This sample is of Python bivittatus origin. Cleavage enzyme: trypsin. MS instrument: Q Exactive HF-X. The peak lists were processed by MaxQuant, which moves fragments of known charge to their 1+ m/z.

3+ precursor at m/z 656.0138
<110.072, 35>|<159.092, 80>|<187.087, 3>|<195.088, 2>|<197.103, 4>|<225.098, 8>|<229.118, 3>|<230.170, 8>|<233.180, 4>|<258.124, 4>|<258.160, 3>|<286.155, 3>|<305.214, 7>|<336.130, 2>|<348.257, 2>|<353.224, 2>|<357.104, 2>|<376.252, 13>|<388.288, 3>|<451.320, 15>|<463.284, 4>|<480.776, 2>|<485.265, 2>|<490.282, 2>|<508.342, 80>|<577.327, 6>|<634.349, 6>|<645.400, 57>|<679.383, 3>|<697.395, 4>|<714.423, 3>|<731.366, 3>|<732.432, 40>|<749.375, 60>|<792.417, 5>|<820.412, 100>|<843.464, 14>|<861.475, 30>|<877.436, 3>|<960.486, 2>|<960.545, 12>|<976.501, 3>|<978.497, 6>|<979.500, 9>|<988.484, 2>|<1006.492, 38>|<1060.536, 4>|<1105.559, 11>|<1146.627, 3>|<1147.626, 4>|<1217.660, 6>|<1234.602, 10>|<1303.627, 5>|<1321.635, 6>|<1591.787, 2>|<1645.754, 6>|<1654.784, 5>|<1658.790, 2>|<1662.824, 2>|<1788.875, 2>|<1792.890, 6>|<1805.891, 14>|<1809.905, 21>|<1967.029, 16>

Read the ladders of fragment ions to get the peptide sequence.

With a charge of 3+, the precursor at m/z 656.0138 amounts to 1965.020 Da as a neutral molecule.

y ions, from the C-terminus, starting at water plus a proton (19.018):
y1 451.320: +432.302 = K(+304.21)
y2 508.342: +57.022 = G
y3 645.400: +137.058 = H
y4 732.432: +87.032 = S
y5 861.475: +129.043 = E
y6 960.545: +99.070 = V
y7 1146.627: +186.082 = W
y8 1217.660: +71.033 = A
Remaining mass between the last y ion and MH+: 748.37 = an open gap

For the b series, read from the N-terminus and start from a proton (1.007):
b1 376.252: +375.245 = A with the terminal +304.21
b2 463.284: +87.032 = S
b3 577.327: +114.043 = N
b4 634.349: +57.022 = G
b5 749.375: +115.026 = D
b6 820.412: +71.037 = A
b7 1006.492: +186.080 = W
b8 1105.559: +99.067 = V
b9 1234.602: +129.043 = E
b10 1321.635: +87.033 = S
Taking water and the last b ion from MH+ leaves 626.38 = an open gap

So the match is (+304.21)-ASNGDAWVESHGK(+304.21), and its mass works out to 1965.020 Da.

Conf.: confident, 99%
Ions assigned: immonium H = 110.07 | immonium W = 159.09 | HG internal = 195.09 | SH-CO internal = 197.10 | SH internal = 225.10 | VE internal = 229.12 | AW internal = 258.12 | WV-CO internal = 258.16 | WV internal = 286.16 | cleaved tag = 305.21 | a1+ = 348.26 | b1+ = 376.25 | y1+ = 451.32 | b2+ = 463.28 | y6++ = 480.78 | y2+ = 508.34 | b3+ = 577.33 | b4+ = 634.35 | y3+ = 645.40 | y4-H2O+ = 714.42 | b5-H2O+ = 731.37 | y4+ = 732.43 | b5+ = 749.38 | a6+ = 792.42 | b6+ = 820.41 | y5-H2O+ = 843.46 | y5+ = 861.48 | y6+ = 960.55 | a7+ = 978.50 | b7-H2O+ = 988.48 | b7+ = 1006.49 | b8+ = 1105.56 | y7+ = 1146.63 | y8+ = 1217.66 | b9+ = 1234.60 | b10-H2O+ = 1303.63 | b10+ = 1321.64